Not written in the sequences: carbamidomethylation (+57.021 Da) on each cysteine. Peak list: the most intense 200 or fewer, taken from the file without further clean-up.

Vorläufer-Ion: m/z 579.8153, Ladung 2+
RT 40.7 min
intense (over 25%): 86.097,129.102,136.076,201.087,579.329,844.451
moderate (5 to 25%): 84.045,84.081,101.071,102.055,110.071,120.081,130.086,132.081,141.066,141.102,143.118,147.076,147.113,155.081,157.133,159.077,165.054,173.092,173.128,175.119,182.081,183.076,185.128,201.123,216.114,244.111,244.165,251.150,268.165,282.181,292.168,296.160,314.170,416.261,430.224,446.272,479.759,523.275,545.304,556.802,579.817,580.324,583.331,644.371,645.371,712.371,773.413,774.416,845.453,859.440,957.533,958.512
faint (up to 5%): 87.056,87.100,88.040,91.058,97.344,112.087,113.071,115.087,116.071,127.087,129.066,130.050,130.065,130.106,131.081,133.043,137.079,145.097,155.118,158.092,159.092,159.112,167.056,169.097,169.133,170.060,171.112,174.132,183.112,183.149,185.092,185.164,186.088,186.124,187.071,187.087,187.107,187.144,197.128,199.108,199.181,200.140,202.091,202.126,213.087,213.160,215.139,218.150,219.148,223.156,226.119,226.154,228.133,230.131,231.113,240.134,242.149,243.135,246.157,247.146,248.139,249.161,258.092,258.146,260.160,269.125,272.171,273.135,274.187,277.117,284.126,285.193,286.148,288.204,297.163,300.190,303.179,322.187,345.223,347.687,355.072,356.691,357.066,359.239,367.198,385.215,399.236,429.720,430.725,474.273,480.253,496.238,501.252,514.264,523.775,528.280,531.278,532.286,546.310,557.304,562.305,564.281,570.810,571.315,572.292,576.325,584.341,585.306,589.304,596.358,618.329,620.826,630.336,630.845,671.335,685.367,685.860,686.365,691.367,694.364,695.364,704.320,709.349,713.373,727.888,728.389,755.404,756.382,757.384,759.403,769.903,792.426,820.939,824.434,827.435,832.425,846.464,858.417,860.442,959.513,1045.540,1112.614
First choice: LSVFEHSLAR
Confidence: almost certain, 99%
Alternative assignments: none
Precursor mass error: -2.8 ppm | Cleavages seen: 9 of 9 | Observed mass: 1157.616 Da
Assigned peaks: immonium L/I 86.097; y1 175.119; y7 859.440; a2 173.128; immonium H 110.071; b2 201.123; immonium F 120.081; immonium E-H2O 84.045; y5 583.331; y7^2+ 430.224; y6 712.371; parent^2+ 579.817; y9^2+ 523.275; immonium E 102.055; b3-H2O 282.181; y4 446.272; y8^2+ 479.759; y5^2+ 292.168; y8 958.512; y7 M+1 860.442; immonium L/I M+1 87.100; b2-H2O 183.112; y9 1045.540; y7^2+ M+1 430.725; y9-H2O^2+ 514.264; y2 246.157; y1-NH3 158.092; y6 M+1 713.373; y8 M+1 959.513; y3 359.239; y9^2+ M+1 523.775; parent-H2O^2+ 570.810; immonium R-NH3 112.087; y6^2+ 356.691; a2 M+1 174.132; b3 300.190; b2 M+1 202.126; parent-H2O^2+ M+1 571.315; y6-H2O 694.364; y6-H2O^2+ 347.687

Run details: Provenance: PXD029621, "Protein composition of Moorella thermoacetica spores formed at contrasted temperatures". The sample material stems from Moorella thermoacetica ATCC 39073. Conditions of this sample: strain: ATCC 39073; material: spores; treatment: sporulation at 55 °C; medium: meat liver agar; extract: total spore protein extract. The digesting enzyme was trypsin. Measured on Exactive Plus (HCD).